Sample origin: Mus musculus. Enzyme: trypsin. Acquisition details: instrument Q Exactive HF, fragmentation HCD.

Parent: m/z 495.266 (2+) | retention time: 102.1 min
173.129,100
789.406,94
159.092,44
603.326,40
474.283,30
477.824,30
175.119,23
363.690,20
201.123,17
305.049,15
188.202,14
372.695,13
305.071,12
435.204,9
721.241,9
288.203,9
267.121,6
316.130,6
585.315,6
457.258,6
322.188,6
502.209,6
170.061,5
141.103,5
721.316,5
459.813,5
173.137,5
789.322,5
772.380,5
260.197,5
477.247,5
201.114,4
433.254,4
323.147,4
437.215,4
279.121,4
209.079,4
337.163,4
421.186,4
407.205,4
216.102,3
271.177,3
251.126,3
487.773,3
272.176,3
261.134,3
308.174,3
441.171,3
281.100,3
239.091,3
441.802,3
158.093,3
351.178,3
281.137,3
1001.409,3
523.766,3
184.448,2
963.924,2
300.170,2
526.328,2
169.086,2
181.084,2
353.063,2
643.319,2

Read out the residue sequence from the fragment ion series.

The precursor m/z of 495.266 at charge 2+ translates to a neutral mass of 988.517 Da.

The y ions, taken from the C-terminus, build up from water plus a proton (19.018):
y1 175.119: +156.101 = R
y2 288.203: +113.084 = L/I
y3 474.283: +186.080 = W
y4 603.326: +129.043 = E
y5 789.406: +186.080 = W
Last y ion to MH+: 200.12 = possibly L/I + S, or T + V

Putting the steps together: {200.12}WEWLR. This is not a full sequence. I and L are not distinguished.

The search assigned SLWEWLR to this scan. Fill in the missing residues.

200.12 Da is SL, whose residues add up to 200.116.
Its calculated mass is 988.513 Da, and the precursor gives 988.517.

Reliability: near certain, 98%
What each peak is: 175.12 [y1], 288.20 [y2], 474.28 [y3], 603.33 [y4], 789.41 [y5], 201.12 [b2], 158.09 [y1-NH3], 271.18 [y2-NH3], 457.26 [y3-NH3], 585.32 [y4-H2O], 772.38 [y5-NH3], 173.13 [a2], 272.18 [LW-CO internal], 300.17 [LW internal], 316.13 [WE internal], 502.21 [WEW internal], 159.09 [imm(W)]